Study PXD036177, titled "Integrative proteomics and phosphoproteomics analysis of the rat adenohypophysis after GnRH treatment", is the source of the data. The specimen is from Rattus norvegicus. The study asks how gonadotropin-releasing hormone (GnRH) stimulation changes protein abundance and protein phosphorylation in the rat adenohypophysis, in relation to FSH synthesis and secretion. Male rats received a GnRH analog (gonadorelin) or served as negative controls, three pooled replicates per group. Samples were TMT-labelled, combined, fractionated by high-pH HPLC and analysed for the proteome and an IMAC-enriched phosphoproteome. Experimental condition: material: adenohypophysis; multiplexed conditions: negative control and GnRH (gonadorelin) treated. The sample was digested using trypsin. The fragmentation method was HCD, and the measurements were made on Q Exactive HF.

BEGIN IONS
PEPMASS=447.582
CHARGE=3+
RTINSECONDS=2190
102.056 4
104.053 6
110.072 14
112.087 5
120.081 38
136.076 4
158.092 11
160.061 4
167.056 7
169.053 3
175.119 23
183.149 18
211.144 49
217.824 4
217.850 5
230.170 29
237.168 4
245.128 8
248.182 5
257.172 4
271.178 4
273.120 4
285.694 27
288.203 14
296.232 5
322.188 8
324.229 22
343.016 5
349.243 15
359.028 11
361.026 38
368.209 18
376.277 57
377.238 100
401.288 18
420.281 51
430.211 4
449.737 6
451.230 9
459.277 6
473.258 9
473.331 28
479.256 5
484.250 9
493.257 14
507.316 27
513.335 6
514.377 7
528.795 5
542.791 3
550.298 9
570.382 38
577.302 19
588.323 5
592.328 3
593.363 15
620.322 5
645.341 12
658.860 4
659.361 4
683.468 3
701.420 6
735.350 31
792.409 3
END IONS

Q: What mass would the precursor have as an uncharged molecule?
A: 1339.724 Da = 3 × (m/z − 1.00728).

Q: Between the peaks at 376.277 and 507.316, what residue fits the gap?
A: The gap comes to 131.039. The residue that fits is methionine (M), residue mass 131.040.

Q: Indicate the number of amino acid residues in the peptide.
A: It has 8 residues.

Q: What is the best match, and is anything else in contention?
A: [+229.1629]-GEGFDVMK[+229.1629] (98%)

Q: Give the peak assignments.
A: 102.06 is imm E, 104.05 is imm M, 120.08 is imm F, 230.17 is whole tag, 376.28 is y1, 473.26 is b3, 507.32 is y2, 592.33 is a4, 620.32 is b4, 735.35 is b5

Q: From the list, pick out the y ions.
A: y1 and y2.

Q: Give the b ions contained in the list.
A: b3, b4 and b5.

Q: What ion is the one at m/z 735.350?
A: The ion observed at m/z 735.350 is b5. It represents the first 5 residues (GEGFD), charge 1+.